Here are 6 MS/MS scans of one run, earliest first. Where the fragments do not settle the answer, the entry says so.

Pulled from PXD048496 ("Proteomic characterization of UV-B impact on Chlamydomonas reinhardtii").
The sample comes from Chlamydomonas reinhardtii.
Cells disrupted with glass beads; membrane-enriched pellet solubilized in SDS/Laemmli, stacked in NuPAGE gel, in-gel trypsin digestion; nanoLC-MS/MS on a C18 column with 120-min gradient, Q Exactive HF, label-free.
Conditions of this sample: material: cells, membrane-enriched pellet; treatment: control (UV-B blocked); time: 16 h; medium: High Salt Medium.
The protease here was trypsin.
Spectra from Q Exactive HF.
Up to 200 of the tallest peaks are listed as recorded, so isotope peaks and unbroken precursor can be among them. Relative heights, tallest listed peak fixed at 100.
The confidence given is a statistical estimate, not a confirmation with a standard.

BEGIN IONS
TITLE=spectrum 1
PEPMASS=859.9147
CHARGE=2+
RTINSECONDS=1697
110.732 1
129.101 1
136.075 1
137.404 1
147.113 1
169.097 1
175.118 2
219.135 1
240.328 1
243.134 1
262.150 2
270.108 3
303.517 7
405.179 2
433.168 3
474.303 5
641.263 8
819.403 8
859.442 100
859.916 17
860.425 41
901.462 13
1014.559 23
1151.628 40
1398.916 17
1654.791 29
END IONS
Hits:
  [Formyl]-SPGYAHLQM[Oxidation]TDVISR, 0.40
Precursor neutral mass: 1717.815 Da
Ion assignments:
imm. Y	136.075
y1	175.118
y2	262.150
b3	270.108
b4	433.168
y4	474.303
b6	641.263
y7-18	819.403
y9-64	1014.559

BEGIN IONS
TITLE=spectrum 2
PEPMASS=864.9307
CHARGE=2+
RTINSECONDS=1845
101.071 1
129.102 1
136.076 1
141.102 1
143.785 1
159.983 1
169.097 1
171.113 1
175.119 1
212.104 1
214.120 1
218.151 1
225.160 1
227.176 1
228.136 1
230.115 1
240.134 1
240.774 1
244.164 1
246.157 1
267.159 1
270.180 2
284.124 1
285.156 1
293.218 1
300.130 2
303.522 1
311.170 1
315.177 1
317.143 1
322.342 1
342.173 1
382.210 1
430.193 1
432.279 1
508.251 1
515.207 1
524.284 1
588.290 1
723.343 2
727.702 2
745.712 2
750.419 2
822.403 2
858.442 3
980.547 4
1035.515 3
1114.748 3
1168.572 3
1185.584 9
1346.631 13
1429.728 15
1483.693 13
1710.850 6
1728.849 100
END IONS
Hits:
  [Formyl]-RDPSELQAAATSVEAR, 0.35
Precursor neutral mass: 1727.847 Da
Ion assignments:
imm. Q	101.071
y1	175.119
y2	246.157
b2	300.130
y9-17	858.442
b11	1168.572
y14	1429.728
b14	1483.693
precursor	1728.849

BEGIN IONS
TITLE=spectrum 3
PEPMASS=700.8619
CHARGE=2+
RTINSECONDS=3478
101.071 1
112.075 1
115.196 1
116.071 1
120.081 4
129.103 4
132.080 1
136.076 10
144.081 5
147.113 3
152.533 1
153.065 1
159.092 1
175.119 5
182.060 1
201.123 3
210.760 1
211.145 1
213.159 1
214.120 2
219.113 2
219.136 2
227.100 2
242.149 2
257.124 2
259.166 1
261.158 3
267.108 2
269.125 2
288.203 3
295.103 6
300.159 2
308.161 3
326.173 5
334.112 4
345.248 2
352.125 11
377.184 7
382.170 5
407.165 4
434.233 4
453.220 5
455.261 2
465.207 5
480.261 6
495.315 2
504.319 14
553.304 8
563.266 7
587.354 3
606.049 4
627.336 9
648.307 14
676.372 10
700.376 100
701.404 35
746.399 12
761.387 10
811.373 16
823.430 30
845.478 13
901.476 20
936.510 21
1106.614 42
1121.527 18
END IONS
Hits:
  [Formyl]-EHGLIFLETSAR, 0.75
Precursor neutral mass: 1399.709 Da
Ion assignments:
imm. F	120.081
y1	175.119
a2	267.108
b2	295.103
b3-18	334.112
b3	352.125
y4	434.233
b4	465.207
y6	676.372
y7	823.430
y8	936.510
y10	1106.614

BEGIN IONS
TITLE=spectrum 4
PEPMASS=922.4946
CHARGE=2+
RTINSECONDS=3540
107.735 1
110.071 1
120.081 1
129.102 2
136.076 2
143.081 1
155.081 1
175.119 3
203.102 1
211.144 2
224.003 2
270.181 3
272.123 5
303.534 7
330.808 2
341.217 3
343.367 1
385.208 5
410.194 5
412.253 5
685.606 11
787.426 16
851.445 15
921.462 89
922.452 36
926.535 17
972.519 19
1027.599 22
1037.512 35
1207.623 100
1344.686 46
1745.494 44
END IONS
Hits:
  AAELLHGLGFSPAFQQR with an M+2 precursor, 0.90
Theoretical neutral mass: 1840.9584 Da
From protein: ABC transporter domain-containing protein (CHLRE_11g467781v5, A0A2K3D802)
Position in protein: 191-207
Precursor neutral mass: 1842.975 Da (M+2 peak)
Residues the ladder does not order: G7-L8, G9-Q16
Ion assignments:
imm. H	110.071
imm. F	120.081
b2	143.081
y1	175.119
b3	272.123
b4	385.208
y9	1037.512
y11	1207.623
y12	1344.686

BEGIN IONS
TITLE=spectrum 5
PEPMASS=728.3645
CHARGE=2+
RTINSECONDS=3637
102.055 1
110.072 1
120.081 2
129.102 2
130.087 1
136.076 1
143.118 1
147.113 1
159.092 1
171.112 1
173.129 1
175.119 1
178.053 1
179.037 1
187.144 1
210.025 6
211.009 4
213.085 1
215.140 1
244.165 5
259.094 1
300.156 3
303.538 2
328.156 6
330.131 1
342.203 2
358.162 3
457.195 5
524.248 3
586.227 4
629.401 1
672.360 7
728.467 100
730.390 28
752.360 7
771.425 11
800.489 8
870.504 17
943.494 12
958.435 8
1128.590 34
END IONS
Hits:
  [Formyl]-AEVEEVVVEEAPK, 0.90
Theoretical neutral mass: 1454.7141 Da
From protein: Uncharacterized protein (CHLRE_02g081250v5, A0A2K3E0L8)
Position in protein: 429-441
Precursor neutral mass: 1454.714 Da
Residues the ladder does not order: A1-V3, V8-A11
Ion assignments:
imm. E	102.055
y1-18	129.102
y1-17	130.087
y1	147.113
y2	244.165
internal-EE	259.094
a3	300.156
b3	328.156
internal-EEA	330.131
internal-EVE	358.162
b4	457.195
b5	586.227
y6	672.360
y7	771.425
y8	870.504
y10	1128.590

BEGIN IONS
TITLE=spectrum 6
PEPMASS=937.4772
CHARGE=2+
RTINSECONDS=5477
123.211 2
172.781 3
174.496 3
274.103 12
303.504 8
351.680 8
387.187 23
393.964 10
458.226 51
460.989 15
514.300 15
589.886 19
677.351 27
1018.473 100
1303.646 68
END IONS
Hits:
  [Formyl]-STGLAITALPEDFAFHR, 0.40
Precursor neutral mass: 1872.940 Da
Ion assignments:
b3	274.103
b4	387.187
b5	458.226
y5	677.351
y8	1018.473
y11	1303.646